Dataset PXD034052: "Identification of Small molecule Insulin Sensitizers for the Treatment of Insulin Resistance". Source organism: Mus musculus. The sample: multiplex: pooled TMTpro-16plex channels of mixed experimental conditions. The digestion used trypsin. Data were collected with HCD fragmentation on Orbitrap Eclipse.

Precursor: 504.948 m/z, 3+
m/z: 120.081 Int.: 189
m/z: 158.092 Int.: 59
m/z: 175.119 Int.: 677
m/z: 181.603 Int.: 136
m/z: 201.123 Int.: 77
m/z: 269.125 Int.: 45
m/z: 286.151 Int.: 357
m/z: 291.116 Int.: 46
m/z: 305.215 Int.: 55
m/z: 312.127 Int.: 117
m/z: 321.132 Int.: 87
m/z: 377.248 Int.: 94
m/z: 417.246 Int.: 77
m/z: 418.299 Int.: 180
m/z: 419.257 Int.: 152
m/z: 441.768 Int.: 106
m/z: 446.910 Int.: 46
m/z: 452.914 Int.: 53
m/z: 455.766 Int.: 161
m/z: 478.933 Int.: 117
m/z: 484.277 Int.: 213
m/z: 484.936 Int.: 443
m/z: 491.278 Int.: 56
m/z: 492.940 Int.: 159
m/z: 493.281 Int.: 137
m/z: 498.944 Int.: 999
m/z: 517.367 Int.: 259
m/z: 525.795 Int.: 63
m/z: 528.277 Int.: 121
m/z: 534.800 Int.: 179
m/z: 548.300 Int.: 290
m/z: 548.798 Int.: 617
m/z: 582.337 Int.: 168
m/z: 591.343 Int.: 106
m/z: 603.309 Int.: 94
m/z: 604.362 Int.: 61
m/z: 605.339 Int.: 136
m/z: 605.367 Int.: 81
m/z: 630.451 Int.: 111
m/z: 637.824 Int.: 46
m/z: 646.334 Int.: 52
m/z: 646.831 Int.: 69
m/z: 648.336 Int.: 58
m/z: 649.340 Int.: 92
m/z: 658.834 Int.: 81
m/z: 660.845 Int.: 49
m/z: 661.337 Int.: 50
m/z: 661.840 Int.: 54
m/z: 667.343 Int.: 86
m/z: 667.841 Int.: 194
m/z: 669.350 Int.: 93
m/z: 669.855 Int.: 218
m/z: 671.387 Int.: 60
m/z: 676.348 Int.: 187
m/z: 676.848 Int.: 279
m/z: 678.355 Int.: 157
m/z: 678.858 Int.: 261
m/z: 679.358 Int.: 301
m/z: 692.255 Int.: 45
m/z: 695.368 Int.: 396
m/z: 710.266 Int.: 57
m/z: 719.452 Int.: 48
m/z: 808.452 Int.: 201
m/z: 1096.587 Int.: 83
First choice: (+304.21)-LVILEGELER with a calcium ion in place of two protons (+37.947 Da) (unlocalised)
Posterior probability: 90%
Protein match: Tropomyosin beta chain (Tpm2, P58774); Residues: 169-178; Organism: Mus musculus
Ions assigned:
m/z 158.09: y1-NH3
m/z 175.12: y1
m/z 286.15: y2-H2O
m/z 305.22: tag ion
m/z 417.25: y3
m/z 418.30: b1
m/z 498.94: precursor-H2O³⁺
m/z 517.37: b2
m/z 528.28: y4-H2O
m/z 603.31: y5
m/z 630.45: b3
m/z 1096.59: b7